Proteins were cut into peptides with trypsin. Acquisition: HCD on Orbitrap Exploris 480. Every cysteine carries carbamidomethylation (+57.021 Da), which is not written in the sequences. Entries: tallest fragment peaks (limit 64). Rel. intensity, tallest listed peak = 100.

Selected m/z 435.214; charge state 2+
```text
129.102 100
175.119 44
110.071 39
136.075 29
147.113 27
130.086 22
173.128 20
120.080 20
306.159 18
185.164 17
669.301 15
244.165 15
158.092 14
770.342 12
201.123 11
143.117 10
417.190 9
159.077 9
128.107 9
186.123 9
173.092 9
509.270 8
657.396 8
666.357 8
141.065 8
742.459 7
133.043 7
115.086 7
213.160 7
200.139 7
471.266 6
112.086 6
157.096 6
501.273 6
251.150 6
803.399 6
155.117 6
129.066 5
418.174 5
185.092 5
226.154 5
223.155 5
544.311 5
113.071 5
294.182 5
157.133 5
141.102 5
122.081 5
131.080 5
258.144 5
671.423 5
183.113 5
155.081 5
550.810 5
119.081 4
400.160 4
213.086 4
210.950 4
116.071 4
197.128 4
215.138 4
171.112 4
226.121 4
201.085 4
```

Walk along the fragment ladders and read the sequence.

With m/z 435.214 and charge 2+, the precursor has a neutral mass of 868.413 Da.

Series: y; read from: C-terminus; start: water plus a proton (19.018):
y1 147.113: +128.095 = K
y2 294.182: +147.069 = F
y? 509.270: +215.088 = a gap that could be N + T, or Q + S
y? 669.301: +160.031 = C(+57.02)
y? 770.342: +101.041 = T
The gap from the last y ion to the whole peptide (MH+) is 99.08, which corresponds to V

Start at 1.007 (a proton) and follow the b series from the N-terminus:
b2 201.123: +200.116 = a gap that could be L/I + S, or T + V
b4 418.174: +217.051 = a gap that could be C(+57.02) + G

From b 418.174, y 509.270 and the neutral mass: 57.02 = G
From b 418.174, y 294.182 and the neutral mass: 158.07 = a gap that could be A + S, or G + T

These singly charged ions give only part of the sequence: VTCG[158.07]FK.

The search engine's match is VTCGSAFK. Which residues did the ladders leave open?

- SA: calculated 158.069, observed 158.07
The whole peptide comes to 868.411 Da, against 868.413 measured.

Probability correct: 99%
Peaks accounted for: 120.080 immonium F, 129.102 y(1)-H2O, 130.086 y(1)-NH3, 133.043 immonium C(cam), 147.113 y(1), 173.128 a(2), 183.113 b(2)-H2O, 201.123 b(2), 294.182 y(2), 400.160 b(4)-H2O, 418.174 b(4), 509.270 y(5), 669.301 y(6), 770.342 y(7)